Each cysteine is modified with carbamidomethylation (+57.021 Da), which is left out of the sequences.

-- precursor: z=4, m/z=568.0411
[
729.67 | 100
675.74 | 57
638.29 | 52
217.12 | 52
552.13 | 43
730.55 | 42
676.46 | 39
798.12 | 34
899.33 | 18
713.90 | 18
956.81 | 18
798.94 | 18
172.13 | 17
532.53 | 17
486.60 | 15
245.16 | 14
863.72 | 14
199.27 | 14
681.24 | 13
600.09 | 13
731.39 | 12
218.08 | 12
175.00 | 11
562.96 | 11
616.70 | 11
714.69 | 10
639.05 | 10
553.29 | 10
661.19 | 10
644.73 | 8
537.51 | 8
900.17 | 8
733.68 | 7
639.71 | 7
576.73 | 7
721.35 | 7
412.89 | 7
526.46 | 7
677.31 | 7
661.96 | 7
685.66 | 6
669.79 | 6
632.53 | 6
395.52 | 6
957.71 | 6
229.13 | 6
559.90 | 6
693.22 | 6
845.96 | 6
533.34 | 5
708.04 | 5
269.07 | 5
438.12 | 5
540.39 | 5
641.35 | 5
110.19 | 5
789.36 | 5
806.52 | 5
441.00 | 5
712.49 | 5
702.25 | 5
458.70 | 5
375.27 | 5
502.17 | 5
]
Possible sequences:
1. MLIDAMHPEETRVVTVQGSR, probability 99%
PTMs: none | Molecular formula: C95H161N29O31S2 | Monoisotopic mass: 2268.1355 Da | Mass error: -0.1 ppm | Intensity explained: 50% | Bond coverage: 10 of 19 | Protein: Ribonuclease E (rne, A0AAX3WBP7) | Location: 6-25 | Observed mass: 2268.135 Da | Order not fixed by the main ion series: M1-L2, T11-S19
Labelled peaks:
ion	m/z
immonium H	110.19
y1	175.00
a2	217.12
b2	245.16
y14^3	532.53
y10^2	552.13
y11^2	616.70
y17^3	638.29
y18^3	675.74
y12^2	681.24
y13^2	729.67
y14^2	798.12
y15^2	863.72
y16^2	899.33
y17^2	956.81

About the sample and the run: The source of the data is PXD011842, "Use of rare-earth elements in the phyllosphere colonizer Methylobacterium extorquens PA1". Sampled organism(s): Methylorubrum extorquens PA1. Recorded for this sample: strain: PA1; material: bacterial cells. Cleavage enzyme: trypsin. The mass spectrometer used was Orbitrap Fusion, with HCD as the fragmentation method. Low-resolution MS/MS; allow 0.5 m/z on fragment masses.